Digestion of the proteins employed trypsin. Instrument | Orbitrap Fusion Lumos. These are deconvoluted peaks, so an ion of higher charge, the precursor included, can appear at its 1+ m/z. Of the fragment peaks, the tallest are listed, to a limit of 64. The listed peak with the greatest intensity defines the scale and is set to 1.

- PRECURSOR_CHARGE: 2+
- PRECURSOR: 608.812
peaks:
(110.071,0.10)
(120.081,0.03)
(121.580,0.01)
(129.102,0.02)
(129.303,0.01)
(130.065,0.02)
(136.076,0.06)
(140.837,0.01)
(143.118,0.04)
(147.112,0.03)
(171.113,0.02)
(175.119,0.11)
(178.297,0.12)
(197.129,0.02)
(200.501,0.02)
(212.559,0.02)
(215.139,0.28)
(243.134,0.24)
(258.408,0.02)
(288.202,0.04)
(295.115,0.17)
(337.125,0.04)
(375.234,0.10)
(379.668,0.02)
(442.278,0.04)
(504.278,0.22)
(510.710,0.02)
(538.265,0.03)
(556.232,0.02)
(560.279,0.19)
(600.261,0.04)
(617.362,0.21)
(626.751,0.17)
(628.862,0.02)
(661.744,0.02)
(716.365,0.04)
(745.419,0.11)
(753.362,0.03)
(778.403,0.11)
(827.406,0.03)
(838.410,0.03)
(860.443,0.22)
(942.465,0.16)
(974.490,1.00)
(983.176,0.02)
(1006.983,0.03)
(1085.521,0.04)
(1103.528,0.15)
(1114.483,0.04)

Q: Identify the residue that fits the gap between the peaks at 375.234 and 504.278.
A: Taking the difference yields 129.044, in agreement with glutamate (E), residue mass 129.043.

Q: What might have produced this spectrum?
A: LENDQIESLR (0.99)

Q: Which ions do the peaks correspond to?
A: 175.12 y1, 215.14 a2, 243.13 b2, 288.20 y2, 375.23 y3, 504.28 y4, 600.26 b5, 617.36 y5, 745.42 y6, 860.44 y7, 974.49 y8, 1085.52 y9-18, 1103.53 y9

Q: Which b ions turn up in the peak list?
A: b2 and b5.

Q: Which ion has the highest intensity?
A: The peak at m/z 974.490 comes from y8, that is, the last 8 residues (NDQIESLR), charge 1+.

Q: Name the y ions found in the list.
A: y1, y2, y3, y4, y5, y6, y7, y8 and y9.